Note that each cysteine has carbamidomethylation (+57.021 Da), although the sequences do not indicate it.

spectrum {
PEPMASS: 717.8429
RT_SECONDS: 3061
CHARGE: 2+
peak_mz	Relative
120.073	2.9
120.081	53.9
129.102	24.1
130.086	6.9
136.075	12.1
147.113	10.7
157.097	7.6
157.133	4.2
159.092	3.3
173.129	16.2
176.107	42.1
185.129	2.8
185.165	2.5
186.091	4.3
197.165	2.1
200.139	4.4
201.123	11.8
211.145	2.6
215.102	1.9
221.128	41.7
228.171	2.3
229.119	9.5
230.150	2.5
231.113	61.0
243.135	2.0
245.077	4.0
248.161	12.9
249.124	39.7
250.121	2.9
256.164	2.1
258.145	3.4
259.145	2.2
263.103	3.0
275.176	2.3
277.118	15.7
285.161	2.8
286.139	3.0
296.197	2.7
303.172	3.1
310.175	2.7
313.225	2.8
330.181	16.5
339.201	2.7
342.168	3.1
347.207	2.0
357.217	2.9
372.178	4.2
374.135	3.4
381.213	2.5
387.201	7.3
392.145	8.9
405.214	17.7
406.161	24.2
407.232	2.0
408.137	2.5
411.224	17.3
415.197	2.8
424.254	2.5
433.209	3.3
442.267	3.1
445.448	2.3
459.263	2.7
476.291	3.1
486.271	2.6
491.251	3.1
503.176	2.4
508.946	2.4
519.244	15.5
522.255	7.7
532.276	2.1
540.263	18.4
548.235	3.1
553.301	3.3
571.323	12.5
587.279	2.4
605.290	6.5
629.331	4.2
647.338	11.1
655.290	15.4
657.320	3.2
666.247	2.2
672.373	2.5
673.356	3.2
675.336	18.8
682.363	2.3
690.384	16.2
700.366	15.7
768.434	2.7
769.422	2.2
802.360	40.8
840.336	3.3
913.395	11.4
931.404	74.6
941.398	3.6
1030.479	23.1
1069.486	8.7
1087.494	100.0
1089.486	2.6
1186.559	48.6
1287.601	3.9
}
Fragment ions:
- y1 +K, 147.113
- y2 +T, 248.161
- y3 +Y, 411.224
- y4 +E, 540.263
- y5 +D, 655.290
- y6 +F, 802.360
- y7 +E, 931.404
- y8 +V, 1030.479
- y9 +G, 1087.494
- y10 +V, 1186.559
- y11 +T, 1287.601
- b2 +FT, 249.124
- b4 +VG, 405.214
- y1-H2O, 129.102
- y1-NH3, 130.086
- y2-H2O, 230.150
- y4-H2O, 522.255
- y7-H2O, 913.395
- y9-H2O, 1069.486
- b2-H2O, 231.113
- b3-H2O, 330.181
- b4-H2O, 387.201
- b5-H2O, 486.271
- a2, 221.128
- int. VG, 157.097
- int. TV-CO, 173.129
- int. TV, 201.123
- int. VE, 229.119
- int. DE, 245.077
- int. VGV, 256.164
- int. TVG, 258.145
- int. FD, 263.103
- int. EF, 277.118
- int. GVE, 286.139
- int. EFD-H2O, 374.135
- int. EFD, 392.145
- int. DEY, 408.137
- int. GVEF, 433.209
- imm. F, 120.081
- imm. Y, 136.075
Interpretation: FTVGVEFDEYTK (confidence 99%)
Mass error: -0.1 ppm
Matched intensity: 72%
Bonds covered: 11 of 11
Organism: Homo sapiens

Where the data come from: Organism(s): Homo sapiens. Spectra were acquired by HCD fragmentation.